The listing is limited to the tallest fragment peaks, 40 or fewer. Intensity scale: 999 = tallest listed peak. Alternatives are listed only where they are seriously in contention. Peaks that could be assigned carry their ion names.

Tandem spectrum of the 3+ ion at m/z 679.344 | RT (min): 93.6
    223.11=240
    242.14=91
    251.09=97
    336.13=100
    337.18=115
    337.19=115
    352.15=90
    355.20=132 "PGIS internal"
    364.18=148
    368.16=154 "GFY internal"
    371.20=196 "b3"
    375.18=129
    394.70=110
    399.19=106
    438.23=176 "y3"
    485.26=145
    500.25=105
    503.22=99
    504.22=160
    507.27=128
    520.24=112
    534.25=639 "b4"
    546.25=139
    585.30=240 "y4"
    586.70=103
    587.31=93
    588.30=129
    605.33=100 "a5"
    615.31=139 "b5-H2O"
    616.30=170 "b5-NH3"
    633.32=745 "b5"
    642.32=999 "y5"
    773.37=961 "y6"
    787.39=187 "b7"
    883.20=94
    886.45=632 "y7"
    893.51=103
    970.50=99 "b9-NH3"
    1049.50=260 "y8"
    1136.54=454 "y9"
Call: IQEYVPGISYIMGFYQK
Reliability: confident, 99%
Elemental formula: C97H142N20O26S | Theoretical neutral mass: 2035.0125 Da | Explained intensity: 70% | Order not shown by the fragments: I1-E3, P6-G7, Y15-K17

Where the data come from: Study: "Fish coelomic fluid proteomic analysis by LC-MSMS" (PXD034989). Protein digestion was performed with trypsin. For these measurements the instrument was timsTOF Pro.